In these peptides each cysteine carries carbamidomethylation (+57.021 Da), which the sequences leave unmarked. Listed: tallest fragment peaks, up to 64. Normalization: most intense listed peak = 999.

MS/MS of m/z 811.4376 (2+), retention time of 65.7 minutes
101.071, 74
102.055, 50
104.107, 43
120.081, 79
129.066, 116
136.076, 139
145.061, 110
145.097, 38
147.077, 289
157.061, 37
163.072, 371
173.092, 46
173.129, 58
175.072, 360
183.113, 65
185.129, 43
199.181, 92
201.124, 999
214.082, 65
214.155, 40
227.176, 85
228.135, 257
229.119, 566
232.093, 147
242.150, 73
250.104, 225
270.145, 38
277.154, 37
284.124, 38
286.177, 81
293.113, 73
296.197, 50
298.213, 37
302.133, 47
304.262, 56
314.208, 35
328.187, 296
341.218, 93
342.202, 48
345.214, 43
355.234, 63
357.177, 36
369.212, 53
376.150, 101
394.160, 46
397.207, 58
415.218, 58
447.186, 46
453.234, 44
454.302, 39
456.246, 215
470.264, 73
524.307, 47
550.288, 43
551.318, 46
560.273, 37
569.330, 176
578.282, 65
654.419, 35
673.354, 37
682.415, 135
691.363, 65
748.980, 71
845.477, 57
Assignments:
163.07  y2
250.10  y3
229.12  b2
328.19  b3
456.25  b4
569.33  b5
682.42  b6
845.48  b7
145.06  y2-H2O
232.09  y3-H2O
551.32  b5-H2O
201.12  a2
654.42  a6
145.10  internal TA-CO
147.08  internal SS-CO
157.06  internal SS-H2O
173.09  internal TA
175.07  internal SS
185.13  internal AL
199.18  internal LL-CO
214.16  internal QL-CO
227.18  internal LL
228.14  internal VQ
242.15  internal QL
277.15  internal LY
284.12  internal ETA-H2O
286.18  internal TAL
293.11  internal YE
296.20  internal LLS-H2O
298.21  internal ALL
302.13  internal ETA
314.21  internal LLS
341.22  internal LVQ
355.23  internal QLL
376.15  internal YET-H2O
394.16  internal YET
415.22  internal ETAL
454.30  internal LVQL
101.07  immonium Q
102.06  immonium E
136.08  immonium Y
Best hit: DLVQLLYETALLSSG
Chance of being right: 0.99
Molecular formula: C73H120N16O25
Monoisotopic mass: 1620.8611 Da
Precursor mass error: -0.3 ppm
Share of listed intensity explained: 82%
Neutral mass: 1620.861 Da
Cleavage: one end was not made by the enzyme

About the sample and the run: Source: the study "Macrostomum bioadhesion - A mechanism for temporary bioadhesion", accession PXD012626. The origin of the sample is Macrostomum lignano. Recorded for this sample: strain: DV1. The protein sample was treated with trypsin for digestion. Recorded with HCD fragmentation (instrument: Q Exactive).